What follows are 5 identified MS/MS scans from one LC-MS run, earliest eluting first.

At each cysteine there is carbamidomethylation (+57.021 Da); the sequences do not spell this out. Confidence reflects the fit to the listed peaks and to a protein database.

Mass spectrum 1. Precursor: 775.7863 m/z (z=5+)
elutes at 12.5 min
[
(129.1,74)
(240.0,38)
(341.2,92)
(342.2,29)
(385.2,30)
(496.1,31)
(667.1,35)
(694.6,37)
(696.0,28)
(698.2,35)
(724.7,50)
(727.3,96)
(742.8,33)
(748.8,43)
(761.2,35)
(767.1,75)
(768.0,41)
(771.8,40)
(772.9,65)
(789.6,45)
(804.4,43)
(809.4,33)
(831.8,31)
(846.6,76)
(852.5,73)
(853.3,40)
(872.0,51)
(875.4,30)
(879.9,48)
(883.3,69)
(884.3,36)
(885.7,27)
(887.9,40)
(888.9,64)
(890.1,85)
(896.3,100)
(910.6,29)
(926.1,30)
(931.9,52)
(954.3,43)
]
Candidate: REYQQQGVTHYGQQALQHQQQQQQAGQQTKPPK - strong
From protein: RNA helicase (mahe, Q9W3M7)
Residues whose order the peaks leave open: R1-G7, V8-Y11, G12-Q14, L16-Q21, G26-Q27, Q28-K30, P31-K33
Marked peaks: 341.2: y3+, 698.2: y6+, 883.3: y8+, 954.3: y9+, 890.1: b7+, 696.0: b11++, 852.5: b14++, 887.9: b15++, 846.6: b21+++, 931.9: b23+++, 129.1: a1+ or y1-H2O+, 724.7: y19+++ or b12++, 884.3: y8+ isotope

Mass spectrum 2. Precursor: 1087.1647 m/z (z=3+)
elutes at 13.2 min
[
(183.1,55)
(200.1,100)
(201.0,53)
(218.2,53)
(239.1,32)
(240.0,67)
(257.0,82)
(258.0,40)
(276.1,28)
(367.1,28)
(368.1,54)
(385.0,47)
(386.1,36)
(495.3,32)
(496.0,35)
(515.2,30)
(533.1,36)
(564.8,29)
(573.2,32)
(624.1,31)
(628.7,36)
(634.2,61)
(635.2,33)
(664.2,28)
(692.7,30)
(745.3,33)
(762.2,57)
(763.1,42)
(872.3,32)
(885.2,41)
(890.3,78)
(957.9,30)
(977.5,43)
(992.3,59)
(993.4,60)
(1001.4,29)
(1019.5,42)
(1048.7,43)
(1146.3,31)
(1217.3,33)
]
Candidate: (ac)-SAQPSPHMNPQQQQQQQQQQQQTEQEK - strong
From protein: CCR4-NOT transcription complex subunit 9 (Rcd-1, Q7JVP2)
Residues whose order the peaks leave open: S1-N9, P10-Q12, E24-Q25, E26-K27
Marked peaks: 276.1: y2+, 533.1: y4+, 634.2: y5+, 762.2: y6+, 890.3: y7+, 1146.3: y9+, 957.9: y15++, 992.3: b9+, 993.4: b17++, 1001.4: y8-NH3+, 564.8: y9-H2O++, 664.2: b12-H2O++, 635.2: y5+ isotope

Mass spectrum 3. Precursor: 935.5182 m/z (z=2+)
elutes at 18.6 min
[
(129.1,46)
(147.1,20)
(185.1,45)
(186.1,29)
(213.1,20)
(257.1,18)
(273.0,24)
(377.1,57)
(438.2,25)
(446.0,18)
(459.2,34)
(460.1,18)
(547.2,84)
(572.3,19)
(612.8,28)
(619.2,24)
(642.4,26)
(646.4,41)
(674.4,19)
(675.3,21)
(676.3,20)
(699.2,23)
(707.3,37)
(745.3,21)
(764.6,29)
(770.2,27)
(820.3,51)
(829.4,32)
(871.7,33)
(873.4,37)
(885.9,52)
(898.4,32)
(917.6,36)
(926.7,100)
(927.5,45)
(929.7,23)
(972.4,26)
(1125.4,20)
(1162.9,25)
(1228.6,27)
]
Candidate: VLEDGKQQVQVVGLTEK - very strong
From protein: Kinesin-like protein Klp10A (Klp10A, Q960Z0)
Residues whose order the peaks leave open: E3-D4, G5-K6, G13-L14, T15-E16
Marked peaks: 147.1: y1+, 377.1: y3+, 547.2: y5+, 646.4: y6+, 745.3: y7+, 873.4: y8+, 972.4: y9+, 1228.6: y11+, 707.3: y13++, 829.4: y15++, 885.9: y16++, 213.1: b2+, 642.4: b6+, 770.2: b7+, 898.4: b8+, 1125.4: b10+, 612.8: b11++, 129.1: y1-H2O+, 185.1: a2+, 926.7: parent-H2O++

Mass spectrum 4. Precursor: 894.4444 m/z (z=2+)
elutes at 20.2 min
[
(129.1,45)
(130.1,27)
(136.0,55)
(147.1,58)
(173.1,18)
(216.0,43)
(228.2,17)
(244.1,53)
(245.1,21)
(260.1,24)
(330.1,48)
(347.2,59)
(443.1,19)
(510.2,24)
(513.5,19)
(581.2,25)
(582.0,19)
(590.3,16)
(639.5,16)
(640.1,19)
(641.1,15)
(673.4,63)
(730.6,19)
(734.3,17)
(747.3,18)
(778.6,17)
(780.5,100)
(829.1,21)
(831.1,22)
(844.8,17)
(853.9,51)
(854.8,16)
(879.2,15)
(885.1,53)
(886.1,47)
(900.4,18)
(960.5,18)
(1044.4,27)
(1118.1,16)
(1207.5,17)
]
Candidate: VESRNELESYAYSLK - very strong
Residues whose order the peaks leave open: S3-L7, E8-S9
Marked peaks: 147.1: y1+, 260.1: y2+, 347.2: y3+, 510.2: y4+, 581.2: y5+, 960.5: y8+, 780.5: y13++, 844.8: y14++, 1044.4: b9+, 1207.5: b10+, 129.1: y1-H2O+, 330.1: y3-NH3+, 885.1: parent-H2O++, 136.0: immonium Y

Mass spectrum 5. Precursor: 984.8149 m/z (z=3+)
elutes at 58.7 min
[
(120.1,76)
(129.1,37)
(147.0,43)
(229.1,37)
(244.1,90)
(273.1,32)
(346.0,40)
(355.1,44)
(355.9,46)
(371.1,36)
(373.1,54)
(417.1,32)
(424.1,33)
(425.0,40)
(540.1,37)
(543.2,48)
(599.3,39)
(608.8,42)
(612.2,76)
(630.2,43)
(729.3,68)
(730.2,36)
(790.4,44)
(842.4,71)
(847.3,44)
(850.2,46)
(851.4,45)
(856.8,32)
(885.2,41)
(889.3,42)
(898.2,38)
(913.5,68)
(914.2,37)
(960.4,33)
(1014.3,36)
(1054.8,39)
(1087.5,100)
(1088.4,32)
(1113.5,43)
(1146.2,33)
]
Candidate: GGAGAGAGASSGSGSIADFTASQSSAIVSGLEPK - strong
Residues whose order the peaks leave open: G1-G6, A7-A17, D18-T20, A21-Q23, G30-L31
Marked peaks: 147.0: y1+, 244.1: y2+, 373.1: y3+, 543.2: y5+, 630.2: y6+, 729.3: y7+, 842.4: y8+, 913.5: y9+, 1087.5: y11+, 371.1: b6+, 608.8: b17++, 790.4: b20++, 424.1: b7-H2O+, 120.1: immonium F, 730.2: y7+ isotope, 1088.4: y11+ isotope

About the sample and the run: Organisms in this study: Drosophila melanogaster and Homo sapiens. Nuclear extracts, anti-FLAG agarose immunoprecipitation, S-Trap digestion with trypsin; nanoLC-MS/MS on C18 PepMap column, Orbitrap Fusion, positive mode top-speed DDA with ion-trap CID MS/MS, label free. Recorded for this sample: strain: S2. Enzyme used for proteolysis: trypsin. The mass spectrometer used for acquisition was Orbitrap Fusion. Fragment m/z values are accurate only to about 0.5.